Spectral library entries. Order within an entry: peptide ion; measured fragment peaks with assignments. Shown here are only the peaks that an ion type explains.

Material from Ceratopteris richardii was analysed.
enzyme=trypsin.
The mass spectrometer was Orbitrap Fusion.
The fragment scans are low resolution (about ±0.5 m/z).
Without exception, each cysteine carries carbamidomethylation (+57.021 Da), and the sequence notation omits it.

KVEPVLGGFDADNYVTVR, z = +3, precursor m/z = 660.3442
357.2	17	b3
375.3	78	y3
376.2	17	y3 13C
474.3	86	y4
475.4	17	y4 13C
521.9	19	b10²⁺
526.9	12	y9²⁺
553.3	20	b5
557.4	41	b11²⁺
600.5	18	y10²⁺
614.7	17	b12²⁺
628.9	16	y11²⁺
637.4	29	y5
666.5	13	b6
713.9	17	y13²⁺
751.4	28	y6
753.5	95	b14²⁺
780.4	26	b8
781.4	13	b8 13C
794.4	55	b15-H2O²⁺ or b15-NH3²⁺
803.1	100	b15²⁺
812.1	34	y15²⁺
844.6	13	b16-H2O²⁺
849.4	14	y7-NH3
853.6	21	b16²⁺
866.4	40	y7
867.5	26	y7 13C
903.1	47	b17²⁺
927.4	15	b9
937.4	22	y8
1042.5	14	b10
1052.5	21	y9
1053.4	14	y9 13C
ID confidence: high, 99%

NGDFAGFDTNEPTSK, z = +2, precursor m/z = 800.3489
432.2	24	y4
434.1	27	b4
505.0	25	b5
562.1	16	b6
776.2	23	y7
791.2	59	precursor-H2O²⁺
891.2	49	y8
892.3	26	y8 13C
1038.3	17	y9
1095.3	100	y10
1096.2	50	y10 13C
1166.2	32	y11
1167.3	18	y11 13C
1168.2	21	b11
ID confidence: high, 99%

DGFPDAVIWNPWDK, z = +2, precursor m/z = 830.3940
399.0	13	b4-H2O
514.0	14	b5-H2O
545.1	24	y4
659.1	21	y5
670.8	100	y11²⁺
702.1	37	b7
744.3	13	y12²⁺
815.1	27	b8
816.2	18	b8 13C
821.4	77	precursor-H2O²⁺
845.2	56	y6
958.2	76	y7
959.4	37	y7 13C
1001.3	29	b9
1340.4	21	y11
1513.4	14	b13
ID confidence: high, 99%